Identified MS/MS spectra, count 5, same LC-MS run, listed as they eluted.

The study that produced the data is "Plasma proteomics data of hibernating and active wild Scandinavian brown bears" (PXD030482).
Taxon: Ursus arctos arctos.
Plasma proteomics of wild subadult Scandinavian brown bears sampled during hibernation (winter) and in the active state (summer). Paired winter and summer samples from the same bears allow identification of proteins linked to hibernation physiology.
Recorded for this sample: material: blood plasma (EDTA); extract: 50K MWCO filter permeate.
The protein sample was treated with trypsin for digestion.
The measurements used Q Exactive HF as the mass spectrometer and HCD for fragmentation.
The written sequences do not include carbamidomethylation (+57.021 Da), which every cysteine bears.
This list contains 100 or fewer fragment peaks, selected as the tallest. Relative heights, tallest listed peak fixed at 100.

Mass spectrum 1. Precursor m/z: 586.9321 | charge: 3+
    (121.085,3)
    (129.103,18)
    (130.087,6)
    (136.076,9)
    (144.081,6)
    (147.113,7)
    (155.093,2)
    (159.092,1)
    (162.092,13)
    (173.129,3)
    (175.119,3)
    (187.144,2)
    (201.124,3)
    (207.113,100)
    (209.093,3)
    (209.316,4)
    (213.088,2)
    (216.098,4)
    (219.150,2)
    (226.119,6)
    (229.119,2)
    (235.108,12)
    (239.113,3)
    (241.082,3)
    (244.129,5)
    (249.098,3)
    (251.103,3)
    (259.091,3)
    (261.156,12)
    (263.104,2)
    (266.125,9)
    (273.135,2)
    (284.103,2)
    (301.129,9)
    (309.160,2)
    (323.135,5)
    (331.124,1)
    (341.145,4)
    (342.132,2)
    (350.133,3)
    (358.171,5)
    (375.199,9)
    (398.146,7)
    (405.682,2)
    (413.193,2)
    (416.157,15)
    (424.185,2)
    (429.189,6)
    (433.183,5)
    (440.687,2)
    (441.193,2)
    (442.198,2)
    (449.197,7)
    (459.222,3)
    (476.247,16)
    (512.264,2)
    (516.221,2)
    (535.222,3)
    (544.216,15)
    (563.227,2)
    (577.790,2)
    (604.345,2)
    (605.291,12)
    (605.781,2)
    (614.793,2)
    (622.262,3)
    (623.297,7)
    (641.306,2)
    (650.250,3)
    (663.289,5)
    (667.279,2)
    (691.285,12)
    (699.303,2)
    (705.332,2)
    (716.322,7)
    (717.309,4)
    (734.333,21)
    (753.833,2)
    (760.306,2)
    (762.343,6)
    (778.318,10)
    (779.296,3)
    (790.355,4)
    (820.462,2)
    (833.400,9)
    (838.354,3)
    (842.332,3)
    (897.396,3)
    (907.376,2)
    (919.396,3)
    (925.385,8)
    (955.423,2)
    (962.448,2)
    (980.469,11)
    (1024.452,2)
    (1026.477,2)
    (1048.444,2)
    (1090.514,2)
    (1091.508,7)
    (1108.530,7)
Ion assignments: 147.113 y(1) | 261.156 y(2) | 375.199 y(3) | 476.247 y(4) | 605.291 y(5) | 734.333 y(6) | 833.400 y(7) | 980.469 y(8) | 1108.530 y(9) | 623.297 y(10)++ | 762.343 y(12)++ | 235.108 b(2) | 350.133 b(3) | 778.318 b(6) | 925.385 b(7) | 1024.452 b(8) | 129.103 y(1)-H2O | 130.087 y(1)-NH3 | 244.129 y(2)-NH3 | 358.171 y(3)-NH3 | 459.222 y(4)-NH3 | 716.322 y(6)-H2O | 717.309 y(6)-NH3 | 1090.514 y(9)-H2O | 1091.508 y(9)-NH3 | 753.833 y(12)-NH3++ | 760.306 b(6)-H2O | 907.376 b(7)-H2O | 207.113 a(2) | 897.396 a(7) | 201.124 internal VE-CO | 216.098 internal TN | 229.119 internal VE | 241.082 internal EE-H2O | 259.091 internal EE | 263.104 internal FD | 266.125 internal HQ | 273.135 internal YH-CO | 301.129 internal YH | 413.193 internal HQF | 416.157 internal DYH | 429.189 internal YHQ | 512.264 internal HQFV | 544.216 internal DYHQ | 563.227 internal FDYH | 136.076 Imm-Y
Ranking:
1. SFDYHQFVEETNNK picked at isotope +1 - near certain, 99%
Modified residues: none
Intensity explained: 70%

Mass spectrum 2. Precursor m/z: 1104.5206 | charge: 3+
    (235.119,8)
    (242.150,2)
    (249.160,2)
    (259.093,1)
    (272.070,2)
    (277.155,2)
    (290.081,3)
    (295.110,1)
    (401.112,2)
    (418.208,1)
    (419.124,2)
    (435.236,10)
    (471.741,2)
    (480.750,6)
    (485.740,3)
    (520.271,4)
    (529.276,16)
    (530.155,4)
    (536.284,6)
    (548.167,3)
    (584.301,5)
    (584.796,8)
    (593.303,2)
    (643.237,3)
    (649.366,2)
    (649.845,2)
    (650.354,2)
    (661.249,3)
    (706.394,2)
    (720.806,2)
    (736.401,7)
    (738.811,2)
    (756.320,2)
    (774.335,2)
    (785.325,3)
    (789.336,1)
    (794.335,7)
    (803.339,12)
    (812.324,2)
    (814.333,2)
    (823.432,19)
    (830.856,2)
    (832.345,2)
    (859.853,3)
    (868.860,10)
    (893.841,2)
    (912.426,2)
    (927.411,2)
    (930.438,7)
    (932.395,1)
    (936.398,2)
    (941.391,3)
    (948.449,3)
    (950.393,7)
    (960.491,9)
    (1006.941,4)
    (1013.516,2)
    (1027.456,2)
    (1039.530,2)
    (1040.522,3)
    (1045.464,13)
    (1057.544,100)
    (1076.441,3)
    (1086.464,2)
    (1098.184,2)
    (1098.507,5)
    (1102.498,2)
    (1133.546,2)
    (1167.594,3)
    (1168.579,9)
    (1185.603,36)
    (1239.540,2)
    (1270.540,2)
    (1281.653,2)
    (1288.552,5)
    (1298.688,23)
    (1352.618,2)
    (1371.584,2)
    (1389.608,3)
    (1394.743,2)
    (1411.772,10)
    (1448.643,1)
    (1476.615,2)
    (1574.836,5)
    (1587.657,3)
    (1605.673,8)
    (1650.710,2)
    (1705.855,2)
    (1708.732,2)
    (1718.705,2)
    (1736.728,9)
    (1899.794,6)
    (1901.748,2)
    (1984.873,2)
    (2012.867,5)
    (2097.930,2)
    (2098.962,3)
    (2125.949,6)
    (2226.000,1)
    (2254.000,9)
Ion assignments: 435.236 y(3) | 536.284 y(4) | 649.366 y(5) | 736.401 y(6) | 823.432 y(7) | 960.491 y(8) | 480.750 y(8)++ | 1057.544 y(9) | 529.276 y(9)++ | 1185.603 y(10) | 593.303 y(10)++ | 1298.688 y(11) | 649.845 y(11)++ | 1411.772 y(12) | 706.394 y(12)++ | 1574.836 y(13) | 1133.546 y(20)++ | 290.081 b(2) | 419.124 b(3) | 548.167 b(4) | 661.249 b(5) | 774.335 b(6) | 930.438 b(7) | 1045.464 b(8) | 1288.552 b(11) | 1389.608 b(12) | 1605.673 b(14) | 803.339 b(14)++ | 1736.728 b(15) | 868.860 b(15)++ | 1899.794 b(16) | 950.393 b(16)++ | 2012.867 b(17) | 1006.941 b(17)++ | 2125.949 b(18) | 2254.000 b(19) | 418.208 y(3)-NH3 | 471.741 y(8)-H2O++ | 1039.530 y(9)-H2O | 1040.522 y(9)-NH3 | 520.271 y(9)-H2O++ | 1167.594 y(10)-H2O | 1168.579 y(10)-NH3 | 584.301 y(10)-H2O++ | 584.796 y(10)-NH3++ | 1281.653 y(11)-NH3 | 1394.743 y(12)-NH3 | 272.070 b(2)-H2O | 401.112 b(3)-H2O | 530.155 b(4)-H2O | 643.237 b(5)-H2O | 756.320 b(6)-H2O | 912.426 b(7)-H2O | 1027.456 b(8)-H2O | 1270.540 b(11)-H2O | 1371.584 b(12)-H2O | 1587.657 b(14)-H2O | 794.335 b(14)-H2O++ | 1718.705 b(15)-H2O | 859.853 b(15)-H2O++ | 941.391 b(16)-H2O++ | 1984.873 a(17) | 2226.000 a(19) | 1098.184 p-H2O+++ | 1098.507 p-NH3+++ | 235.119 internal PH | 242.150 internal IQ | 249.160 internal YL-CO | 259.093 internal EE | 277.155 internal YL | 295.110 internal MY
Ranking:
1. ECEEIIRN(deam)GGETSEMYLIQPHSSITPYR picked at isotope +1 - very likely, 90%
Modified residues: deamidation on N8
Intensity explained: 89%

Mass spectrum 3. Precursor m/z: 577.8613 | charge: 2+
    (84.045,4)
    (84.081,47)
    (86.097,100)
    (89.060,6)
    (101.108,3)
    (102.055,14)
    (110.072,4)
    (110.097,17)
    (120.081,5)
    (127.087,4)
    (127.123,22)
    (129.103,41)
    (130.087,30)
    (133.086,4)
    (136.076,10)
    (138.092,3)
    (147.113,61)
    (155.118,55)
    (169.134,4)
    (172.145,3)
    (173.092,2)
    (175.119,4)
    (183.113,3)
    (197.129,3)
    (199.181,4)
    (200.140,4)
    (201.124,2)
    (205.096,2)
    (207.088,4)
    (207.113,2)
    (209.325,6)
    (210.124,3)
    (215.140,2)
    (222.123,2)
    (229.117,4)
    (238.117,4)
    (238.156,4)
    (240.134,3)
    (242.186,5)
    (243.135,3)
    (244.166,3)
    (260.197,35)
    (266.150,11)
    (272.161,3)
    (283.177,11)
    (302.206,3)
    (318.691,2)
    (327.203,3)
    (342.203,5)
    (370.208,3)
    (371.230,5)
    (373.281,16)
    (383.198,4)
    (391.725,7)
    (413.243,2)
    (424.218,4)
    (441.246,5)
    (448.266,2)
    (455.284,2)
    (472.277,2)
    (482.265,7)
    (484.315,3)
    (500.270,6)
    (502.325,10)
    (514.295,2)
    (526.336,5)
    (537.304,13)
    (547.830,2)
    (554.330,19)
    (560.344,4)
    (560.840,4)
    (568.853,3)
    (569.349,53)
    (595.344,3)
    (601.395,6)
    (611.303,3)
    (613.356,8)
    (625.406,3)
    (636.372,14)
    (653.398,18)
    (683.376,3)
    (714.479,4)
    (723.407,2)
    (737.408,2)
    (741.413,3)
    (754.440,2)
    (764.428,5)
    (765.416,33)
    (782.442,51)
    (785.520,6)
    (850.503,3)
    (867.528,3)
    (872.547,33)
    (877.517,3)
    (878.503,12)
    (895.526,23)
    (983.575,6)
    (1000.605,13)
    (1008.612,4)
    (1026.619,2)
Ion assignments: 147.113 y(1) | 260.197 y(2) | 373.281 y(3) | 502.325 y(4) | 601.395 y(5) | 714.479 y(6) | 785.520 y(7) | 872.547 y(8) | 1000.605 y(9) | 155.118 b(1) | 283.177 b(2) | 370.208 b(3) | 441.246 b(4) | 554.330 b(5) | 653.398 b(6) | 327.203 b(6)++ | 782.442 b(7) | 391.725 b(7)++ | 895.526 b(8) | 448.266 b(8)++ | 1008.612 b(9) | 129.103 y(1)-H2O | 130.087 y(1)-NH3 | 242.186 y(2)-H2O | 484.315 y(4)-H2O | 983.575 y(9)-NH3 | 266.150 b(2)-NH3 | 424.218 b(4)-NH3 | 537.304 b(5)-NH3 | 636.372 b(6)-NH3 | 318.691 b(6)-NH3++ | 764.428 b(7)-H2O | 765.416 b(7)-NH3 | 877.517 b(8)-H2O | 878.503 b(8)-NH3 | 127.123 a(1) | 526.336 a(5) | 625.406 a(6) | 867.528 a(8) | 568.853 p-H2O++ | 569.349 p-NH3++ | 201.124 internal VE-CO | 215.140 internal EL-CO | 229.117 internal VE | 243.135 internal EL | 272.161 internal SAL | 342.203 internal LVE | 371.230 internal SALV | 413.243 internal ALVE | 455.284 internal LVEL | 84.045 Imm-E-H2O | 84.081 Imm-K-NH3 | 86.097 Imm-L/I | 101.108 Imm-K | 102.055 Imm-E
Ranking:
1. (+26)-KQSALVELLK - very likely, 90%
Modified residues: an acetaldehyde adduct on the N-terminus
Mass error: +0.9 ppm
Intensity explained: 83%

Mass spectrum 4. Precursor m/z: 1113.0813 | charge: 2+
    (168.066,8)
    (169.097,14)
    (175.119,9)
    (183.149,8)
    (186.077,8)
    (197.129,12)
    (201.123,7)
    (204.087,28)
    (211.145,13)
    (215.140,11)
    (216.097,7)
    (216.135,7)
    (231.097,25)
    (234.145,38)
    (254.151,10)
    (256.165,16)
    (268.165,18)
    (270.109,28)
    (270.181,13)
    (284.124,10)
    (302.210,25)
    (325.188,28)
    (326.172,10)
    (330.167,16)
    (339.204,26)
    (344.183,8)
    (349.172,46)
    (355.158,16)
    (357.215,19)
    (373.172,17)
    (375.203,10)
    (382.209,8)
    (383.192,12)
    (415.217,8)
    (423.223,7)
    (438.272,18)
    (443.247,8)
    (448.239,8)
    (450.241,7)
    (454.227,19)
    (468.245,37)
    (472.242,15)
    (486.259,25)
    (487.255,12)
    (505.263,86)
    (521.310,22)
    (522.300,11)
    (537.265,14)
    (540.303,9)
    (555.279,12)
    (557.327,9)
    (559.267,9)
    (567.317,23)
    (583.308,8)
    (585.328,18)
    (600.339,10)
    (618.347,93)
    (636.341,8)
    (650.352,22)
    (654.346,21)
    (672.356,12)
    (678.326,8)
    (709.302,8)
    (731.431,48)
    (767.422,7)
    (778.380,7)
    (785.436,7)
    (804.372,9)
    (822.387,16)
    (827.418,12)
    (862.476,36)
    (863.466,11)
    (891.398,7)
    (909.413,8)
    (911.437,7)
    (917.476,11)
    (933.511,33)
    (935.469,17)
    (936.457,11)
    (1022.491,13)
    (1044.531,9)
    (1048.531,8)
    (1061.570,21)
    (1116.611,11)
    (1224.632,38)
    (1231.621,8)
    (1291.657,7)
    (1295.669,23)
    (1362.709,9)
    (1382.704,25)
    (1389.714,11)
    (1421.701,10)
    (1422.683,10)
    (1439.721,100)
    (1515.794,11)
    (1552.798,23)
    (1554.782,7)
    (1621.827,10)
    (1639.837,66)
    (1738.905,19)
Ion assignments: 234.145 y(2) | 349.172 y(3) | 448.239 y(4) | 505.263 y(5) | 618.347 y(6) | 731.431 y(7) | 862.476 y(8) | 933.511 y(9) | 1061.570 y(10) | 1224.632 y(11) | 1295.669 y(12) | 1382.704 y(13) | 1439.721 y(14) | 1552.798 y(15) | 1639.837 y(16) | 1738.905 y(17) | 256.165 b(3) | 357.215 b(4) | 486.259 b(5) | 585.328 b(6) | 672.356 b(7) | 785.436 b(8) | 1291.657 b(13) | 216.135 y(2)-H2O | 487.255 y(5)-H2O | 600.339 y(6)-H2O | 1044.531 y(10)-NH3 | 1421.701 y(14)-H2O | 1422.683 y(14)-NH3 | 1621.827 y(16)-H2O | 339.204 b(4)-H2O | 468.245 b(5)-H2O | 567.317 b(6)-H2O | 654.346 b(7)-H2O | 767.422 b(8)-H2O | 557.327 a(6) | 197.129 internal LT-H2O | 201.123 internal SL | 215.140 internal LT | 216.097 internal GSA | 231.097 internal TE | 270.181 internal LGV | 326.172 internal LTE-H2O | 330.167 internal TEV | 344.183 internal LTE | 415.217 internal ALTE
Ranking:
1. AALTEVSLGSAYQAMILGVDSK picked at isotope +1 - near certain, 99%
Modified residues: none
Intensity explained: 62%

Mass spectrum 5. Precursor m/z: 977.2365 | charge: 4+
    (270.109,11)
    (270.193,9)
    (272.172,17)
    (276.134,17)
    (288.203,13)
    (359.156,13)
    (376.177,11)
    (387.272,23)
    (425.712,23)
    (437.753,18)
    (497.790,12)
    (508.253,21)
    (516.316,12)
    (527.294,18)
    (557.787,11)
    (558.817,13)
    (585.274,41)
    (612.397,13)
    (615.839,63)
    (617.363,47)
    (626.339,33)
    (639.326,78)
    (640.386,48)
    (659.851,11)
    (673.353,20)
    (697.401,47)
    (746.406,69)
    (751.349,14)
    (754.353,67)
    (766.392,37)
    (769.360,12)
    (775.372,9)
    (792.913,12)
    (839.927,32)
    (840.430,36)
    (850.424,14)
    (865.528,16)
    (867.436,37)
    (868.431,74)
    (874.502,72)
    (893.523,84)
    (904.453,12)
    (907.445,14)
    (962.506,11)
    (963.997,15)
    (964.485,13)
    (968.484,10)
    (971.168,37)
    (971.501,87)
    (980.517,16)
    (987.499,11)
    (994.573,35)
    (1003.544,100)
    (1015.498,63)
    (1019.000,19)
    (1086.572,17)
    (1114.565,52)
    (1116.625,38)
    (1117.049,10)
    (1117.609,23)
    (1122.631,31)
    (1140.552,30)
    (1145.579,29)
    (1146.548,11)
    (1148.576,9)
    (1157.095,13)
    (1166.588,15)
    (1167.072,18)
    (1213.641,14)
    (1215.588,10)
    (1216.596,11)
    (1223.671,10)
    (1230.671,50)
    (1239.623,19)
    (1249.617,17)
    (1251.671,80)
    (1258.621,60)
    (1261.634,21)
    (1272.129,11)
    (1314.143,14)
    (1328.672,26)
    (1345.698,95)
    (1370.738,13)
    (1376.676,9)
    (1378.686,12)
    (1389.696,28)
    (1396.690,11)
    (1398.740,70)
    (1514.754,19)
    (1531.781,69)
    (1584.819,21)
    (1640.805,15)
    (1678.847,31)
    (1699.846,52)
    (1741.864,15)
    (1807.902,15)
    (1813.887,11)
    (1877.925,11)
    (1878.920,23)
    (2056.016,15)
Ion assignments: 272.172 y(2) | 639.326 y(5) | 754.353 y(6) | 867.436 y(7) | 980.517 y(8) | 1140.552 y(9) | 1239.623 y(10) | 1640.805 y(15) | 1741.864 y(16) | 1878.920 y(17) | 1258.621 y(23)++ | 585.274 b(5) | 769.360 b(7) | 868.431 b(8) | 1015.498 b(9) | 508.253 b(9)++ | 1114.565 b(10) | 557.787 b(10)++ | 1261.634 b(11) | 1389.696 b(12) | 987.499 y(18)-H2O++ | 1249.617 y(23)-H2O++ | 1314.143 y(24)-NH3++ | 751.349 b(7)-H2O | 376.177 b(7)-H2O++ | 850.424 b(8)-H2O | 425.712 b(8)-H2O++ | 840.430 a(8) | 1086.572 a(10)
Ranking:
1. RNDAQPSVFVFQPSPDQLHTGSASVVCLLN(deam)GFYPR picked at isotope +1 - very likely, 90%
Modified residues: deamidation on N30
Intensity explained: 30%